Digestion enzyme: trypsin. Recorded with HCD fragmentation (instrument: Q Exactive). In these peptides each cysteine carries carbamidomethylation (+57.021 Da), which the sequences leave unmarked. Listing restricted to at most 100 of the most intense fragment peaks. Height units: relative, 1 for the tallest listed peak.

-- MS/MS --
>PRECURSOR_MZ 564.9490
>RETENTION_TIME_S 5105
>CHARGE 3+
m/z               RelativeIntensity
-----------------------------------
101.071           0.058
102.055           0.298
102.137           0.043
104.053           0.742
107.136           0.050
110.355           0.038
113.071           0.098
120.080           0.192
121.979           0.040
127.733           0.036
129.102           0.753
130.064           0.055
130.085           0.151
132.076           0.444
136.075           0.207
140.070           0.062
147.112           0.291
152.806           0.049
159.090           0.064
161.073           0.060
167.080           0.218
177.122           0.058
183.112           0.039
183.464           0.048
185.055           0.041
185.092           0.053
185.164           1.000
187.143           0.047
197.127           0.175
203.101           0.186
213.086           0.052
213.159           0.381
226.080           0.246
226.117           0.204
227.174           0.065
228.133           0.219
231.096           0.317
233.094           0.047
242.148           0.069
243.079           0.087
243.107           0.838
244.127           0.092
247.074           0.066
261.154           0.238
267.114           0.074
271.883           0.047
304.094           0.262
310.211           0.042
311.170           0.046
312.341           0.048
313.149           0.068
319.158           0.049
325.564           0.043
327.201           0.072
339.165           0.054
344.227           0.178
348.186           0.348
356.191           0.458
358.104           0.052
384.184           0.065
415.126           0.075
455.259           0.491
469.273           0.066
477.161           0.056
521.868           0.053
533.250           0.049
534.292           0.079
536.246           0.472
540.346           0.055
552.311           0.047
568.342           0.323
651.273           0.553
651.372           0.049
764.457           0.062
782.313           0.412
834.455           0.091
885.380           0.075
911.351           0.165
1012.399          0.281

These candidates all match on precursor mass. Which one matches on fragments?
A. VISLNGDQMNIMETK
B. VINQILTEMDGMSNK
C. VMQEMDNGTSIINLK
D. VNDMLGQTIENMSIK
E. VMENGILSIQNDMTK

B
Matched ions (b and y): 3 for A, 12 for B, 2 for C, 2 for D and 1 for E.

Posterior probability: 99%
Fragment annotation: 101.071: imm Q; 102.055: imm E; 104.053: imm M; 129.102: y1-H2O; 130.085: y1-NH3; 147.112: y1; 185.164: a2; 203.101: int(TE-CO); 213.086: int(TE-H2O); 213.159: b2; 227.174: int(IL); 228.133: int(IN); 231.096: int(TE); 242.148: int(QI); 243.107: int(NQ); 244.127: y2-NH3; 247.074: int(MD); 261.154: y2; 304.094: int(MDG); 327.201: b3; 348.186: y3; 356.191: int(INQ); 455.259: b4; 469.273: int(INQI); 477.161: int(TEMD); 536.246: y5; 540.346: a5; 568.342: b5; 651.273: y6; 764.457: b7-H2O; 782.313: y7; 911.351: y8; 1012.399: y9